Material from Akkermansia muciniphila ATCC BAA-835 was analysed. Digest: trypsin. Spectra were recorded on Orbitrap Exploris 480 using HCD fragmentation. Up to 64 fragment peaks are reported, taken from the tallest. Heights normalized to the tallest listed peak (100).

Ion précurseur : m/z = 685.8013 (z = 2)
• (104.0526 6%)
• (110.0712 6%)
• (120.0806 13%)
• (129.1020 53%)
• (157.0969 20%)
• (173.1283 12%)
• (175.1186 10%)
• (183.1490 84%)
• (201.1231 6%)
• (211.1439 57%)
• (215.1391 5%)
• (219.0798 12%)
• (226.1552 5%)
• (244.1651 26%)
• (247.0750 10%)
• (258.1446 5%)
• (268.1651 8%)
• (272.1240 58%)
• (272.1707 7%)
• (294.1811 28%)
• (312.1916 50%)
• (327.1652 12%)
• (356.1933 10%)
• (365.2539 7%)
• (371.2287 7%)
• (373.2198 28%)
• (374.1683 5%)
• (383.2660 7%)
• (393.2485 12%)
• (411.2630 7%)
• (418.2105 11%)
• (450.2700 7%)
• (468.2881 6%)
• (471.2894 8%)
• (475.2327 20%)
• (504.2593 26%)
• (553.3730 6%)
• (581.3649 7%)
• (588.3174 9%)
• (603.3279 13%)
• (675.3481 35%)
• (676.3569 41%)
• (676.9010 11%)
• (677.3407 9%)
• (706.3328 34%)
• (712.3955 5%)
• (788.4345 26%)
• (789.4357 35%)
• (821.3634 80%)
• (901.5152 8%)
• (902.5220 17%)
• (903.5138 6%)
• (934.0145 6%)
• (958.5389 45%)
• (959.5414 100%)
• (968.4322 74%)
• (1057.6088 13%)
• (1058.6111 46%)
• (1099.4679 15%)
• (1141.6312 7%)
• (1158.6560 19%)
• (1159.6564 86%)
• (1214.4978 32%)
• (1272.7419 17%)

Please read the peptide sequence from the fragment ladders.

The precursor is at m/z 685.8013, its charge is 2+, and its neutral mass is 1369.588 Da.

We read the y series from the C-terminus, starting from water plus a proton (19.018):
y1 175.1186: +156.1008 = R
y3 373.2198: +198.1012 = a gap that could be P + T
y4 504.2593: +131.0395 = M
y5 603.3279: +99.0686 = V
y6 706.3328: +103.0049 = C
y7 821.3634: +115.0306 = D
y8 968.4322: +147.0688 = F
y9 1099.4679: +131.0357 = M
y10 1214.4978: +115.0299 = D
Delta mass, final y ion to intact peptide (MH+): 156.10 = a gap that could be R, or G + V

b ladder, starting at 1.007 for a proton, read from the N-terminus:
b? 157.0969: +156.0896 = a gap that could be R, or G + V
b? 272.1240: +115.0271 = D

Sequence with mass gaps: <gap 156.0896>DMFDCVM<gap 198.1012>R.

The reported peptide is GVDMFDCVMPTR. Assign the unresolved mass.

- GV: calculated 156.090, observed 156.0896
- PT: calculated 198.100, observed 198.1012
Total: 1369.583 Da calculated, 1369.588 Da from the precursor.

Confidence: 99%
Fragment matches: y7 at 821.3634; y8 at 968.4322; b3 at 272.1240; a2 at 129.1020; y6 at 706.3328; y10 at 1214.4978; y3 at 373.2198; y4 at 504.2593; b2 at 157.0969; y9 at 1099.4679; y5 at 603.3279; Imm-F at 120.0806; y1 at 175.1186; y3-NH3 at 356.1933; Imm-M at 104.0526